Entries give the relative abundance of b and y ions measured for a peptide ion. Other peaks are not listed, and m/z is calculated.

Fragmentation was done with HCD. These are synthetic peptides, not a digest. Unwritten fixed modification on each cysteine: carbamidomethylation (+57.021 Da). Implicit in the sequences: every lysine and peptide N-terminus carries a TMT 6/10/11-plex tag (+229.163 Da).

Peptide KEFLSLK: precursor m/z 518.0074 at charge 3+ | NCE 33
(294.218, 205) [b1^2],
(345.242, 68) [y4^2],
(358.739, 1000) [b2^2],
(376.276, 364) [y1],
(418.776, 91) [y5^2],
(432.273, 955) [b3^2],
(488.815, 909) [b4^2],
(532.331, 545) [b5^2],
(576.392, 682) [y3],
(587.428, 23) [b1],
(588.873, 205) [b6^2],
(689.476, 250) [y4],
(716.471, 23) [b2],
(836.544, 159) [y5],
(965.587, 45) [y6]

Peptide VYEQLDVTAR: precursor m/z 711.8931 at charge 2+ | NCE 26
(175.119, 290) [y1],
(246.156, 30) [y2],
(329.239, 400) [b1],
(347.204, 60) [y3],
(446.272, 970) [y4],
(492.302, 140) [b2],
(561.299, 50) [y5],
(621.345, 190) [b3],
(674.383, 50) [y6],
(749.403, 140) [b4],
(802.442, 170) [y7],
(862.487, 100) [b5],
(931.484, 120) [y8],
(977.514, 1000) [b6],
(1076.583, 140) [b7],
(1094.548, 590) [y9],
(1177.630, 110) [b8],
(1248.667, 100) [b9]

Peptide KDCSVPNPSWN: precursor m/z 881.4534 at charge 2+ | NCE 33
(133.061, 30) [y1],
(319.140, 260) [y2],
(406.172, 40) [y3],
(503.225, 560) [y4],
(524.797, 650) [b5^2],
(573.323, 100) [b6^2],
(587.428, 120) [b1],
(617.268, 30) [y5],
(630.345, 1000) [b7^2],
(678.871, 160) [b8^2],
(702.455, 220) [b2],
(714.321, 210) [y6],
(722.387, 470) [b9^2],
(815.427, 70) [b10^2],
(862.486, 40) [b3],
(949.518, 310) [b4],
(1048.586, 750) [b5],
(1145.639, 20) [b6],
(1259.682, 450) [b7],
(1443.767, 20) [b9]